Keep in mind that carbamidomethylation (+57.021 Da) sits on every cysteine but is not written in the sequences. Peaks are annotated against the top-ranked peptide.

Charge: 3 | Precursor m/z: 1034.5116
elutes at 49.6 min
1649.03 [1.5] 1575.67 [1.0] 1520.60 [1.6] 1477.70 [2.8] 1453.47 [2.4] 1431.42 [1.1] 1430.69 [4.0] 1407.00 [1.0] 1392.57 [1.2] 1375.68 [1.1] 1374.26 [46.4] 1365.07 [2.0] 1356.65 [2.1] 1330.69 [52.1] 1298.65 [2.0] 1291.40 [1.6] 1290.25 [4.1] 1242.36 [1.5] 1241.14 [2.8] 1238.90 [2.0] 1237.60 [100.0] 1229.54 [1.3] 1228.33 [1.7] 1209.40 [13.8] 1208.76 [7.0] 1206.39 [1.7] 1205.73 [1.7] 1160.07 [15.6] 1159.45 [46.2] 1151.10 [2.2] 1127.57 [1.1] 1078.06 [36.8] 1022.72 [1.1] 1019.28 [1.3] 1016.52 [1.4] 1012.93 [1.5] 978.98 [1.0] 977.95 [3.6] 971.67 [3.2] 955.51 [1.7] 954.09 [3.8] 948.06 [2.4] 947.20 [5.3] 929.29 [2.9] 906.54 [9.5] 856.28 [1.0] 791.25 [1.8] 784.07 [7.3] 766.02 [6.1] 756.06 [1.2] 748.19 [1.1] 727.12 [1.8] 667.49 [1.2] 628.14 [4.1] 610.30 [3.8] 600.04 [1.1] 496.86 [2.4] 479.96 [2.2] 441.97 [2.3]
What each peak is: 1241.14 y11 | 1453.47 y13 | 906.54 y16^2 | 1078.06 y19^2 | 1159.45 y20^2 | 1209.40 y21^2 | 1237.60 y22^2 | 1330.69 y23^2 | 1374.26 y24^2 | 1430.69 y25^2 | 954.09 y25^3 | 441.97 b5 | 628.14 b6 | 784.07 b8 | 947.20 b9 | 1290.25 b12 | 766.02 b8-H2O | 929.29 b9-H2O | 948.06 b9 iso1 | 1291.40 b12 iso1
Proposed sequence: GLALSWGVYPFVTEKPDSTDEM[Oxidation]MELAAK (confidence 0.50) / GLALSWGVYPFVTEKPDSTDEMM[Oxidation]ELAAK (confidence 0.45)
Protein: Pyruvate kinase (C8U37_10753, A0A2T5ILI6); Organism: Trichococcus patagoniensis; Precursor neutral mass: 3100.513 Da

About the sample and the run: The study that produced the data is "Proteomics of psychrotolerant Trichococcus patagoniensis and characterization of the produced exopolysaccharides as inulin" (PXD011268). Biological source: Trichococcus patagoniensis. Conditions of this sample: strain: DSM 18806T; material: cells; treatment: growth at 0 °C; extract: French press lysate, in-gel tryptic digest; fraction: gel slice b. Protease for the digest: trypsin. Mass spectrometer LTQ Orbitrap, fragmentation CID. Expect fragment mass errors of up to 0.5 m/z.